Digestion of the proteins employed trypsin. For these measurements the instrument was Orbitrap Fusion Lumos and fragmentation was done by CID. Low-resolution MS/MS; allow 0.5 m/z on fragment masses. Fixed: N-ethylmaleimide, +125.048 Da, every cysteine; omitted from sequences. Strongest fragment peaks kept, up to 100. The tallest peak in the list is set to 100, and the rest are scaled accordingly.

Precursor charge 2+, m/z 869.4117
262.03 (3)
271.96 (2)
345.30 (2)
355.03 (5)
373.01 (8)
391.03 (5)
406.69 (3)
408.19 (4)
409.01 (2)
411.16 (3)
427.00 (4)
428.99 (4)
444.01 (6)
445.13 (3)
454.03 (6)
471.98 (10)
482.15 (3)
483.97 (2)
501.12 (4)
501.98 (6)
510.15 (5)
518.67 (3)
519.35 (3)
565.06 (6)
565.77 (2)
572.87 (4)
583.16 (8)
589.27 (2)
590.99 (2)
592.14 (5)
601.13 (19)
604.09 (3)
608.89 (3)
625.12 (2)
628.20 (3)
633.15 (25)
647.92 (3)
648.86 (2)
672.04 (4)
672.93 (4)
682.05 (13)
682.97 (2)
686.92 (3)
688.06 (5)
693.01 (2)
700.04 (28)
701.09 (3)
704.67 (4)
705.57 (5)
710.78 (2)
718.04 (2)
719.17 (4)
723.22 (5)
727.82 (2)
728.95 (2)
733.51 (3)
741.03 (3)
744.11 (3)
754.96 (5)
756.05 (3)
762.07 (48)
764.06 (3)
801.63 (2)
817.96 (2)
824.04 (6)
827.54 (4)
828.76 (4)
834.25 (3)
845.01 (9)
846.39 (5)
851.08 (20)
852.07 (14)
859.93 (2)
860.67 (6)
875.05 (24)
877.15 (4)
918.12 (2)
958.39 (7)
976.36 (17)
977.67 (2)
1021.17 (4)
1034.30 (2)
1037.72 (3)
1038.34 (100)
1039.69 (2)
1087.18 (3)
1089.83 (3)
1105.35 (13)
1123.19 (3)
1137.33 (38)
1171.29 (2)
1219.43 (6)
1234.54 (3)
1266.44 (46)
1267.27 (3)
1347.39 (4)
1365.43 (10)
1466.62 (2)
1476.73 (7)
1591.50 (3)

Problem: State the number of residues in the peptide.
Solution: A total of 15 residues.

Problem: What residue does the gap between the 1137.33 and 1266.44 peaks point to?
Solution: The residue mass of glutamate (E) is 129.04, which matches the gap of 129.11.

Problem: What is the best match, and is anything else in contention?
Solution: VGDTVEVYIENQEDK (very high)

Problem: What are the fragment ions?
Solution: 262.03 = y2, 391.03 = y3, 633.15 = y5, 762.07 = y6, 1038.34 = y8, 1137.33 = y9, 1266.44 = y10, 1365.43 = y11, 1466.62 = y12, 271.96 = b3, 373.01 = b4, 471.98 = b5, 601.13 = b6, 700.04 = b7, 976.36 = b9, 1105.35 = b10, 1219.43 = b11, 1591.50 = b14, 501.12 = y4-18, 355.03 = b4-18, 454.03 = b5-18, 583.16 = b6-18, 682.05 = b7-18, 958.39 = b9-18, 444.01 = a5, 682.97 = b7-18 13C, 701.09 = b7 13C, 1267.27 = y10 13C